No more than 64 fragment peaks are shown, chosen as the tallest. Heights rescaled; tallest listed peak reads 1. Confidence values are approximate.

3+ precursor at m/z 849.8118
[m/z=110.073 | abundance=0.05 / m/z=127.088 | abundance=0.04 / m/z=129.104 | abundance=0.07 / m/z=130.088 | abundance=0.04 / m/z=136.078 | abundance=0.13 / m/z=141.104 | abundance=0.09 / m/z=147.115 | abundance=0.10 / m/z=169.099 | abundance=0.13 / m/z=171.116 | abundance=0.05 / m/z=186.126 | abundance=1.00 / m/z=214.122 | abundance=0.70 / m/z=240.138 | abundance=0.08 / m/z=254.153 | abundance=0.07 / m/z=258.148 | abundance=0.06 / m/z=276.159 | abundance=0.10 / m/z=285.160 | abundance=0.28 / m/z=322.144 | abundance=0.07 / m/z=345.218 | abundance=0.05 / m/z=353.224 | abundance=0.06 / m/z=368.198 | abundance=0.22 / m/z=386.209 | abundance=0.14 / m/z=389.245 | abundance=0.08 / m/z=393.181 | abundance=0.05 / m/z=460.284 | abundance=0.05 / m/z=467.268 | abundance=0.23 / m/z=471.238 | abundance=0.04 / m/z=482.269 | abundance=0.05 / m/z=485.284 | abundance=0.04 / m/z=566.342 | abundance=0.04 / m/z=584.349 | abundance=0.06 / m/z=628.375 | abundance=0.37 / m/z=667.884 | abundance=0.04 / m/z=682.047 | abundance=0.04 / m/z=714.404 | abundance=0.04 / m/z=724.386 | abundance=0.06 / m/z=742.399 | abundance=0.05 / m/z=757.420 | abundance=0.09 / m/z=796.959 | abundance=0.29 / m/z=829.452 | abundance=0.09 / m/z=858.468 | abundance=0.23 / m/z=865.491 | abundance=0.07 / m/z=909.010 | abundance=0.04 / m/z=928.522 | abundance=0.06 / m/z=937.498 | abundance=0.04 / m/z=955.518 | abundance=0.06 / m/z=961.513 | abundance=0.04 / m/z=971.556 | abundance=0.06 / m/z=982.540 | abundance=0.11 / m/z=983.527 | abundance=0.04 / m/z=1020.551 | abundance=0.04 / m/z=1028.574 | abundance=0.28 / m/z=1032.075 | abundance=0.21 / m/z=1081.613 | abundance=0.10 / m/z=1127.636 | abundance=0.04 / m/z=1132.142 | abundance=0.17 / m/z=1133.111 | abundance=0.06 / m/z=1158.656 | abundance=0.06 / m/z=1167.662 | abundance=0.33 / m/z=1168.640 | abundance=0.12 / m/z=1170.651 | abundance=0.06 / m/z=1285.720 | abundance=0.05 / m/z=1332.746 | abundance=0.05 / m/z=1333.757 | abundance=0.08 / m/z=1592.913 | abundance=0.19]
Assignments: 147.12 = y1; 276.16 = y2; 389.25 = y3; 460.28 = y4; 628.38 = y6; 757.42 = y7; 858.47 = y8; 971.56 = y9; 1028.57 = y10; 1285.72 = y13; 1592.91 = y16; 796.96 = y16^2; 865.49 = y17^2; 909.01 = y18^2; 982.54 = y19^2; 1032.08 = y20^2; 1081.61 = y21^2; 1132.14 = y22^2; 1167.66 = y23^2; 214.12 = b2; 285.16 = b3; 386.21 = b4; 485.28 = b5; 584.35 = b6; 955.52 = b9; 129.10 = y1-H2O; 130.09 = y1-NH3; 258.15 = y2-H2O; 1158.66 = y23-H2O^2; 368.20 = b4-H2O; 467.27 = b5-H2O; 566.34 = b6-H2O; 937.50 = b9-H2O; 186.13 = a2; 141.10 = int. PA-CO; 169.10 = int. PA; 171.12 = int. VA; 240.14 = int. PAA; 353.22 = int. PAAI; 482.27 = int. PAAIE; 110.07 = imm. H
Candidate peptides:
1) NVATVVFSHPPIGTVGLTEPAAIEK, 99%
Calculated mass: 2546.3744 Da
Mass error: +15.3 ppm
Bonds covered: 18 of 24
From protein: Glutathione reductase (gorA, A0AAW9JQB9)
Position in protein: 338-362
Taxon: Carnobacterium maltaromaticum
Neutral mass: 2546.414 Da

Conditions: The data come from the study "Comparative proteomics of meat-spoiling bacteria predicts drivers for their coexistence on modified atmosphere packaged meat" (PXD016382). Cells lysed in 8 M urea by bead beating, reduced (DTT), alkylated (chloroacetamide), trypsin digested, desalted; nanoLC C18 50 min gradient on Q Exactive HF-X, DDA, HCD, positive mode, label-free quantification. Sample details: material: bacterial cells; medium: meat simulation medium; time: exponential growth phase. Protein digestion was performed with trypsin. Mass spectrometer Q Exactive HF-X, fragmentation HCD.